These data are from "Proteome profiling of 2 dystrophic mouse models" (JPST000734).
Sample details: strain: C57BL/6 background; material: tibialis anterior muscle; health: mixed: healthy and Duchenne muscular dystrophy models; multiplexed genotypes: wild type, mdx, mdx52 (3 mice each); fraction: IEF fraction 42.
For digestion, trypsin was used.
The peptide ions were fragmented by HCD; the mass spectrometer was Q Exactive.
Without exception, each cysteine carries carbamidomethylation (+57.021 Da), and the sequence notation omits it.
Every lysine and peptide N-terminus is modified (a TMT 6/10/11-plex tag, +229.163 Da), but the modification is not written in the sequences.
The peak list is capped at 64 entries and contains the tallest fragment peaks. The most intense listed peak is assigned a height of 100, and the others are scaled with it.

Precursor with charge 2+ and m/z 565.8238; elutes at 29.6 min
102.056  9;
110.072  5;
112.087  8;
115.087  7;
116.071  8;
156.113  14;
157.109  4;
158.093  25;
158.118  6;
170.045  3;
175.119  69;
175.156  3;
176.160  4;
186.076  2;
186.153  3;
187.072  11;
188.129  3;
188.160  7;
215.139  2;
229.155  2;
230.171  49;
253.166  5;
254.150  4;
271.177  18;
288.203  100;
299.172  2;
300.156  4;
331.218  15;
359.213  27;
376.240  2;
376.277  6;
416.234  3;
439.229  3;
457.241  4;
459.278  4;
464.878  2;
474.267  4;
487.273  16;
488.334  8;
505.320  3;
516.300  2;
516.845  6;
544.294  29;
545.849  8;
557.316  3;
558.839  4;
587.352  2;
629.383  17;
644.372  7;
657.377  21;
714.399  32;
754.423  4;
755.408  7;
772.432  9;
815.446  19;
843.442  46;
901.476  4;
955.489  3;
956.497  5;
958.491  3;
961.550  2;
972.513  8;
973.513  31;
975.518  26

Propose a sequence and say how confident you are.
EQGLGELR (very high)

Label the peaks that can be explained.
102.056: E immonium
112.087: R-NH3 immonium
157.109: y1-H2O
158.093: y1-NH3
175.119: y1
187.072: internal GE
230.171: intact tag
271.177: y2-NH3
288.203: y2
299.172: internal QGL
300.156: internal LGE
331.218: a1
359.213: b1
457.241: y4-NH3
459.278: a2
474.267: y4
487.273: b2
516.300: a3
544.294: b3
587.352: y5
629.383: a4
644.372: y6
657.377: b4
714.399: b5
754.423: y7-H2O
755.408: y7-NH3
772.432: y7
815.446: a6
843.442: b6

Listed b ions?
b1, b2, b3, b4, b5 and b6.

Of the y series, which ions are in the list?
y1, y2, y4, y5, y6 and y7.

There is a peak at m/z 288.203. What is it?
m/z 288.203 corresponds to y2, i.e. the last 2 residues (LR), charge 1+.